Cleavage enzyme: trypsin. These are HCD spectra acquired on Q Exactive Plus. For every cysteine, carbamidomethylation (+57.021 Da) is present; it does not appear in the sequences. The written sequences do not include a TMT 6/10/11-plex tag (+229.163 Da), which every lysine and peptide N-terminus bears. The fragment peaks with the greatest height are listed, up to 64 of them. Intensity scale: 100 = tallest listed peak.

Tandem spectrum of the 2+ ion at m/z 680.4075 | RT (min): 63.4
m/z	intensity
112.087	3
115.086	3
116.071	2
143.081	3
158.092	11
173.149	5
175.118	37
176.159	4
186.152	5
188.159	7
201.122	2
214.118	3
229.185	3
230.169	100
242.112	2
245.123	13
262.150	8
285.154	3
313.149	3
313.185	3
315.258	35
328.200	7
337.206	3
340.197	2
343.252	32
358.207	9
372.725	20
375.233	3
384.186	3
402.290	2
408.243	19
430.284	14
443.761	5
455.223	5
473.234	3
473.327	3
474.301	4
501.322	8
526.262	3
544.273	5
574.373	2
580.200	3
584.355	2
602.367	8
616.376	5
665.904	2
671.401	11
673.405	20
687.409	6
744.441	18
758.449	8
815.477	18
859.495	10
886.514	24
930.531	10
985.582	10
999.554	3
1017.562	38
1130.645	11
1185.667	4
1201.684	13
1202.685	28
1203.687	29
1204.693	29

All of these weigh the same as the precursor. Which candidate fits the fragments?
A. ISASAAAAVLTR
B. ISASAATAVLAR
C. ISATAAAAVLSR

Option: C; peptide: ISATAAAAVLSR.

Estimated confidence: 99%
Fragment annotation:
m/z 175.118: y1 +R
m/z 262.150: y2 +S
m/z 375.233: y3 +L
m/z 474.301: y4 +V
m/z 616.376: y6 +AA
m/z 687.409: y7 +A
m/z 758.449: y8 +A
m/z 859.495: y9 +T
m/z 930.531: y10 +A
m/z 1017.562: y11 +S
m/z 343.252: b1 +I
m/z 430.284: b2 +S
m/z 501.322: b3 +A
m/z 602.367: b4 +T
m/z 673.405: b5 +A
m/z 744.441: b6 +A
m/z 815.477: b7 +A
m/z 886.514: b8 +A
m/z 985.582: b9 +V
m/z 158.092: y1-NH3
m/z 245.123: y2-NH3
m/z 358.207: y3-NH3
m/z 999.554: y11-H2O
m/z 584.355: b4-H2O
m/z 315.258: a1
m/z 402.290: a2
m/z 473.327: a3
m/z 574.373: a4
m/z 671.401: prec-H2O++
m/z 115.086: internal AA-CO
m/z 143.081: internal AA
m/z 201.122: internal LS
m/z 214.118: internal AAA
m/z 285.154: internal AAAA
m/z 313.185: internal AAAV
m/z 112.087: immonium R-NH3
m/z 230.169: tag ion